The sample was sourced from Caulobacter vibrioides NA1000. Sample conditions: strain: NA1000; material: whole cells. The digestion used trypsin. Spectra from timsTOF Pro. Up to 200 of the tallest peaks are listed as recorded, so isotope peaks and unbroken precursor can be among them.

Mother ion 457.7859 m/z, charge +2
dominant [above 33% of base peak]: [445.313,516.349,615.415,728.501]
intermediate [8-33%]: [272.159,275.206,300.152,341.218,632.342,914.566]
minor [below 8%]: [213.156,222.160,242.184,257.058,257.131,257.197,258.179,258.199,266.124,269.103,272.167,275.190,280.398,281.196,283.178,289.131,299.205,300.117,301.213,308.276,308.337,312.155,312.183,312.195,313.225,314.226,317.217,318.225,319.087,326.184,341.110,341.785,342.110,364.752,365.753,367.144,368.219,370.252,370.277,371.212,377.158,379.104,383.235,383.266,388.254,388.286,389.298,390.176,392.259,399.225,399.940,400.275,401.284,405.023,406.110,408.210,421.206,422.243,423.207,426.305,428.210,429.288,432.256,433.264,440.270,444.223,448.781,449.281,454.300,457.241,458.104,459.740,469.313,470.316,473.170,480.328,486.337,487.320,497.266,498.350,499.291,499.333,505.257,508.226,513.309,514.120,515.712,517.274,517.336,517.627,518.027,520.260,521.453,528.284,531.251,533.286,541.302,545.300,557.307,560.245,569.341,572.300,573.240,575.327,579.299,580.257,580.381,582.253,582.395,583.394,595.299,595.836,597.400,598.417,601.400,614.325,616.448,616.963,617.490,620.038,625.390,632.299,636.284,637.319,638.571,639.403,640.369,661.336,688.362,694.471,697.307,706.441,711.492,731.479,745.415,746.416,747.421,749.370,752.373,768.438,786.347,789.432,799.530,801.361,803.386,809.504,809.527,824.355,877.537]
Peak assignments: 275.206 is y2; 388.286 is y3; 445.313 is y4; 516.349 is y5; 615.415 is y6; 728.501 is y7; 364.752 is y7 2+; 799.530 is y8; 400.275 is y8 2+; 300.152 is b3; 399.225 is b4; 640.369 is b7; 257.197 is y2-H2O; 258.179 is y2-NH3; 499.333 is y5-NH3; 272.159 is a3; 448.781 is precursor-H2O 2+; 449.281 is precursor-NH3 2+; 914.566 is precursor; 242.184 is internal LK; 299.205 is internal GLK; 341.218 is internal LVAG
Best match: DALVAGLKK
Estimated confidence: 99%
Modifications: none
Molecular formula: C41H75N11O12
Error: -2.6 ppm
Explained intensity: 63%
Taxon: Caulobacter vibrioides
Precursor neutral mass: 913.557 Da
Stretches of unproven order: none